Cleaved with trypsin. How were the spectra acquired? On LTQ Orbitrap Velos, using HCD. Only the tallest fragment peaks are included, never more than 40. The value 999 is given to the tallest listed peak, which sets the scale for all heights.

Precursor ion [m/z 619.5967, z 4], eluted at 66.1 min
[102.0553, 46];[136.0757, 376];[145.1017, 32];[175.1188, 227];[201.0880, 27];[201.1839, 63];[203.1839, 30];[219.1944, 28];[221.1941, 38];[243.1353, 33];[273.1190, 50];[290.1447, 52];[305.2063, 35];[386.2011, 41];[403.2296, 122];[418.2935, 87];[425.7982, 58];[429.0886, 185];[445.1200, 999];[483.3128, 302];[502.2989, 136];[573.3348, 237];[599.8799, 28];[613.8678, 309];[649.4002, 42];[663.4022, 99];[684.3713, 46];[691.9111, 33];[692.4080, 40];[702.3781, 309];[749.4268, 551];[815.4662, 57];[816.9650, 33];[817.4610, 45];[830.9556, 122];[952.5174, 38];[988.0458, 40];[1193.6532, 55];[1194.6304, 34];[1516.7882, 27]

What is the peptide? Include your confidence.
* [iTRAQ8plex]-LK[iTRAQ8plex]DFNVGDYIEAVLDR (prob. 99%)

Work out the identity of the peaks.
749.43 (b8^2) | 136.08 (immonium Y) | 613.87 (b5^2) | 702.38 (y6) | 483.31 (b3^2) | 573.33 (y5) | 175.12 (y1) | 502.30 (y4) | 830.96 (b9^2) | 403.23 (y3) | 663.40 (b6^2) | 418.29 (b1) | 425.80 (b2^2) | 815.47 (y7) | 290.14 (y2) | 273.12 (y2-17) | 684.37 (y6-18) | 102.06 (immonium E) | 386.20 (y3-17) | 692.41 (b7^2 isotope) | 305.21 (intact tag) | 243.14 (y4-17^2) | 691.91 (b7^2) | 201.09 (int. EA)

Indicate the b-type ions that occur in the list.
b1, b2, b3, b5, b6, b7, b8 and b9.